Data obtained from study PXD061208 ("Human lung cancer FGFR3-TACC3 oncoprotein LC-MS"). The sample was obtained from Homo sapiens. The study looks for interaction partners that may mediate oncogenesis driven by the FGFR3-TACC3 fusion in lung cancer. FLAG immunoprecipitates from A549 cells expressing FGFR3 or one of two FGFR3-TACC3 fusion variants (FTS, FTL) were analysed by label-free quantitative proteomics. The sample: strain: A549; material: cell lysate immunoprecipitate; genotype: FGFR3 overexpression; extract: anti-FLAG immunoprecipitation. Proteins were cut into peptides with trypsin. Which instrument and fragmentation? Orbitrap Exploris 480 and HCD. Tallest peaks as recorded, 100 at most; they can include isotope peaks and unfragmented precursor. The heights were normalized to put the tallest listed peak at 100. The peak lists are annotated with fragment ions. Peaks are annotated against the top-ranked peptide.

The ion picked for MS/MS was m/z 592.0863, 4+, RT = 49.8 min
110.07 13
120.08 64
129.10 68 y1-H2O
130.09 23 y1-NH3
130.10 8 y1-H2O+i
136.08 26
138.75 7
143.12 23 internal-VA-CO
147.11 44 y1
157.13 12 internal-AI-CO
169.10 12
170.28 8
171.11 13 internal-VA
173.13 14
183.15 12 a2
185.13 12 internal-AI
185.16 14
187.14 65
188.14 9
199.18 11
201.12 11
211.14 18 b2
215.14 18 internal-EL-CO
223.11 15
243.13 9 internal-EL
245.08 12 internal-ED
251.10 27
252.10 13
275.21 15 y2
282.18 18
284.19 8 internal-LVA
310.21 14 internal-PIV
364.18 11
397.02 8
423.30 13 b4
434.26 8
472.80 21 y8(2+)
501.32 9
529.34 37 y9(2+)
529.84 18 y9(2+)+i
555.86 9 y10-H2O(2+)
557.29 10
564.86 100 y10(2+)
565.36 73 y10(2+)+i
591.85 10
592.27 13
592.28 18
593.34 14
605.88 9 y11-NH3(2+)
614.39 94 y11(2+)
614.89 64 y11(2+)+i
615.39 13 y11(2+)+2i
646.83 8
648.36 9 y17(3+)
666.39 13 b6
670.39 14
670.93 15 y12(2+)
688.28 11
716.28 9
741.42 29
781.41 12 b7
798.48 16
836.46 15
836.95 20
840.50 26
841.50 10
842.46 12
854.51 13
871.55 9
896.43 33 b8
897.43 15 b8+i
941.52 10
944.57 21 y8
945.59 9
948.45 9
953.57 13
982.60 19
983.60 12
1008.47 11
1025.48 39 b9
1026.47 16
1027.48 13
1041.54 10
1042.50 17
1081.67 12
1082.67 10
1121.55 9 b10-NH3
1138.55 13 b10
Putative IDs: {"LPIVNEDDELVAIIARTDLKK": 0.99}
Calculated mass: 2364.3264 Da | Share of listed intensity explained: 55% | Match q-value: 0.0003 | Species: Homo sapiens | Order not shown by the fragments: L1-P2, I3-V4, N5-E6, I14-L19